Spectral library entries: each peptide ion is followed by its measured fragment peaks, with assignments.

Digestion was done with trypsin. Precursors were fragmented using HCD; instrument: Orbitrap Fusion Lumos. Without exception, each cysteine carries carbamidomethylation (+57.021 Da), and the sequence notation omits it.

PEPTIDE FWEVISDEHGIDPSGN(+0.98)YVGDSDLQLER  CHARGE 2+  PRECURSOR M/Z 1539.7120
1651.767 [100.0] y15 13C
1650.767 [78.1] y15
1295.631 [66.7] y11 13C
1294.629 [66.1] y11
138.055 [63.1]
204.087 [60.7]
1429.647 [44.7] b12 13C
658.389 [42.6] y5
860.449 [41.5] y7
1428.644 [37.7] b12
463.198 [37.3] b3
334.156 [25.6] b2
175.119 [25.0] y1
168.066 [22.6]
126.055 [20.1]
186.077 [17.3]
1032.498 [14.6] y9
562.267 [14.6] b4
1936.900 [14.6] y18 13C
1201.533 [14.4] b10 13C
754.302 [13.6]
1766.789 [13.5] y16 13C
1410.655 [13.3]
178.182 [12.9]
366.140 [12.8]
1200.534 [12.5] b10
1143.513 [11.4] b9
423.199 [11.3] internal HGID
1314.619 [11.2] b11 13C
178.172 [11.1]
1633.753 [10.4] y15-H2O 13C
867.386 [10.4]
1467.678 [9.1] y13 13C
1313.626 [8.8] b11
274.093 [8.6]
306.161 [8.4] a2
136.076 [8.4] Y immonium
1785.787 [8.2] b16 13C
1649.782 [8.1]
144.066 [7.9]
129.103 [7.8]
1286.624 [7.8]
1409.657 [7.5] y12
1115.518 [7.4] a9
1466.679 [7.2] y13
1632.750 [7.2] y15-H2O
120.081 [7.0] F immonium
1935.888 [7.0] y18
1131.575 [7.0] y10
1765.797 [7.0] y16
284.124 [6.7]
316.130 [6.4] internal WE
1392.649 [6.3]
259.092 [6.1]
417.246 [5.6] y3
534.232 [5.6]
552.246 [5.3]
1784.777 [5.3] b16
639.274 [5.3]
1531.204 [5.1] parent-NH3 2+
667.271 [5.0]
175.087 [4.9]
770.417 [4.8]
415.199 [4.8] internal WEV
Match probability: 99%